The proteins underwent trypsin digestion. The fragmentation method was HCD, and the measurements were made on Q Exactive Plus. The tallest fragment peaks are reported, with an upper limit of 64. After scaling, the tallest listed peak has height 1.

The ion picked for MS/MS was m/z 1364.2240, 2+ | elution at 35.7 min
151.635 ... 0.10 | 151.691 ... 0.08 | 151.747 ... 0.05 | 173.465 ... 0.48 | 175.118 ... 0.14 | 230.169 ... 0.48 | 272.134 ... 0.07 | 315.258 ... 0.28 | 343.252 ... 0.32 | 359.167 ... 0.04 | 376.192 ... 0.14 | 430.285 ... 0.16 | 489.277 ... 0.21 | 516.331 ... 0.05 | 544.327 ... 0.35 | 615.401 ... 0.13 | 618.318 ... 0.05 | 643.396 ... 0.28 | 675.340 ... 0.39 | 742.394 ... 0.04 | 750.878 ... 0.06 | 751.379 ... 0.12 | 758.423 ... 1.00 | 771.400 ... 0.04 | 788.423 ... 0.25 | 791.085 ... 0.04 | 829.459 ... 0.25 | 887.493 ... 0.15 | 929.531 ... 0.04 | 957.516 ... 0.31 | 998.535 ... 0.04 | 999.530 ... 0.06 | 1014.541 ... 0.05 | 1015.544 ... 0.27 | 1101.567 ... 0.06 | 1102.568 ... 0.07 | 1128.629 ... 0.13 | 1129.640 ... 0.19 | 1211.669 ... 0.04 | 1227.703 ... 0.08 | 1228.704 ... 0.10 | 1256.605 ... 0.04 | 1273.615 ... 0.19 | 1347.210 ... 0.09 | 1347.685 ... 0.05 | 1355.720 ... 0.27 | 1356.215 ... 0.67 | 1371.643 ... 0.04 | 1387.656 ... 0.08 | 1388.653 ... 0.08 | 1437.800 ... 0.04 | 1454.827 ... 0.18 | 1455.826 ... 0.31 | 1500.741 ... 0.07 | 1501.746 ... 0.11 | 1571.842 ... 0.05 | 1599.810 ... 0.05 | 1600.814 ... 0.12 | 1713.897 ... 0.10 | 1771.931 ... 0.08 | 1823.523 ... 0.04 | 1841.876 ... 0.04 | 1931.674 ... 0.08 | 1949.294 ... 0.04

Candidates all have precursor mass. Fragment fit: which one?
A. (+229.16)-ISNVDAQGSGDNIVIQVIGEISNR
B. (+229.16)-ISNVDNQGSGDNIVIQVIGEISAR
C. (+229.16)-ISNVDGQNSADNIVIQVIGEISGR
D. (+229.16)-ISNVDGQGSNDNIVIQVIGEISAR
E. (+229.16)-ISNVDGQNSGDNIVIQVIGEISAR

A. The b and y ions that match come to 25 for A, 6 for B, 7 for C, 6 for D and 6 for E.

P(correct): 99%
Ion assignments: 175.118 (y1), 230.169 (whole tag), 272.134 (y2-17), 315.258 (a1), 343.252 (b1), 359.167 (y3-17), 376.192 (y3), 430.285 (b2), 489.277 (y4), 516.331 (a3), 544.327 (b3), 615.401 (a4), 618.318 (y5), 643.396 (b4), 675.340 (y6), 758.423 (b5), 771.400 (y7-17), 788.423 (y7), 829.459 (b6), 887.493 (y8), 957.516 (b7), 1014.541 (b8), 1015.544 (y9), 1101.567 (b9), 1102.568 (b9 iso1), 1128.629 (y10), 1227.703 (y11), 1228.704 (y11 iso1), 1273.615 (b11), 1355.720 (prec-17(2+)), 1356.215 (prec-17(2+) iso1), 1387.656 (b12), 1388.653 (b12 iso1), 1437.800 (y13-17), 1454.827 (y13), 1455.826 (y13 iso1), 1500.741 (b13), 1501.746 (b13 iso1), 1599.810 (b14), 1713.897 (y16)